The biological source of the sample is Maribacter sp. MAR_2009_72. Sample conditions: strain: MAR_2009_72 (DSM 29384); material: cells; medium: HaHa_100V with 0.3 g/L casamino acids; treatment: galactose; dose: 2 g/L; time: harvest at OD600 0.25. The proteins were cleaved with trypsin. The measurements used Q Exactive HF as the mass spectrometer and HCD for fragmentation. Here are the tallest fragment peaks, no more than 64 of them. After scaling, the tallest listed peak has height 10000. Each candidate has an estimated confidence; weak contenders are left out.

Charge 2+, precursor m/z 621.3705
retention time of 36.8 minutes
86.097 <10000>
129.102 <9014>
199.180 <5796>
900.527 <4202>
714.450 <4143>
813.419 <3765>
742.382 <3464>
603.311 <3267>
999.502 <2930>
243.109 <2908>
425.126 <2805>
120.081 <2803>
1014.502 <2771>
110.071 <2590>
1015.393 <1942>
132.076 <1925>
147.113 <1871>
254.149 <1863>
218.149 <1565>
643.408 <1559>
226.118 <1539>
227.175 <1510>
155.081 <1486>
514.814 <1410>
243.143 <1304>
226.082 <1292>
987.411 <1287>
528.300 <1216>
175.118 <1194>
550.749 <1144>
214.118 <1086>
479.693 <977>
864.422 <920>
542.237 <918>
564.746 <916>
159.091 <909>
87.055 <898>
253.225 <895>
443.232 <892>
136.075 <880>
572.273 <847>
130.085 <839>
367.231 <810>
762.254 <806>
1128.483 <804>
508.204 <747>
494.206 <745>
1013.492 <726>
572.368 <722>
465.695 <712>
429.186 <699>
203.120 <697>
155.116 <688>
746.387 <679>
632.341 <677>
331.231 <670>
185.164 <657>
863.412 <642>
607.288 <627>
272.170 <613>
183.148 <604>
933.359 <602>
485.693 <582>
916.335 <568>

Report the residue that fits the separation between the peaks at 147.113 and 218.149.
Spacing 71.036 -> alanine (A), residue mass 71.037.

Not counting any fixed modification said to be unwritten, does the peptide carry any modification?
No, nothing to report.

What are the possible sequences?
VNKWAAGALLAK (secure, 99%)

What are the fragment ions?
| m/z | ion |
|---|---|
| 86.097 | imm L/I |
| 87.055 | imm N |
| 129.102 | y1-H2O |
| 130.085 | y1-NH3 |
| 147.113 | y1 |
| 159.091 | imm W |
| 214.118 | b2 |
| 218.149 | y2 |
| 331.231 | y3 |
| 514.814 | y10 2+ |
| 572.368 | y6 |
| 643.408 | y7 |
| 714.450 | y8 |
| 900.527 | y9 |
Likely also present: NQWAGLEGNPR/2 at m/z 621.31, with y1 175.118, b2 243.109, y2 272.170, b3 429.186, y4 443.232, y5 572.273, y7 742.382, y8 813.419, y9 999.502